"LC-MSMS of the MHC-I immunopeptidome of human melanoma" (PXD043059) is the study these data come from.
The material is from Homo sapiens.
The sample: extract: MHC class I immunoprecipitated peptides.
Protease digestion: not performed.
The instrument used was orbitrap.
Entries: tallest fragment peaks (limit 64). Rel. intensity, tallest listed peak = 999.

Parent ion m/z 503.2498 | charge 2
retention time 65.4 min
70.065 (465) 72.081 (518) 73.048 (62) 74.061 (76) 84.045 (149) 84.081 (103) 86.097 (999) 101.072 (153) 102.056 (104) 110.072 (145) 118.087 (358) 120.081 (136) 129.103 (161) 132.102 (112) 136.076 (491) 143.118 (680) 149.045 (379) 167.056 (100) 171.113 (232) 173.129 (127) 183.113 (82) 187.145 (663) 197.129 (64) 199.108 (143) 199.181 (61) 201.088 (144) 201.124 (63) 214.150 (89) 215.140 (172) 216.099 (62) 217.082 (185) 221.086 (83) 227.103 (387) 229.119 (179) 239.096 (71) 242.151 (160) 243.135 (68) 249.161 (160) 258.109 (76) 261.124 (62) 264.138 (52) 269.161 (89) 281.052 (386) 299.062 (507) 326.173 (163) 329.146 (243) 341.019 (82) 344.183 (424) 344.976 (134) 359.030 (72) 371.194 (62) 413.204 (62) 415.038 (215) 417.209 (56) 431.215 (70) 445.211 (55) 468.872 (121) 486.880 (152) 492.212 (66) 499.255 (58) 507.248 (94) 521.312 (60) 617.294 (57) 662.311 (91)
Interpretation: GLAEQYPEV
Match probability: 99%
Mods: none | Error: +3.5 ppm | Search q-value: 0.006 | Protein match: Multifunctional procollagen lysine hydroxylase and glycosyltransferase LH3 (PLOD3, O60568) | Location: 149-157 | Species: Homo sapiens | Observed mass: 1004.485 Da | Order taken from the database: G1-L2, P7-E8
Interpreted peaks:
imm P 70.065
imm V 72.081
imm E-H2O 84.045
imm L/I 86.097
imm Q 101.072
imm E 102.056
y1 118.087
imm Y 136.076
a2 143.118
b2 171.113
internal PE-CO 199.108
internal AE 201.088
internal PE 227.103
y2-H2O 229.119
b3 242.151
internal EQ 258.109
internal YP 261.124
y3-H2O 326.173
internal AEQ 329.146
y3 344.183
b4 371.194
internal AEQY 492.212
b5 499.255
y4 507.248
y5-H2O 617.294
b6 662.311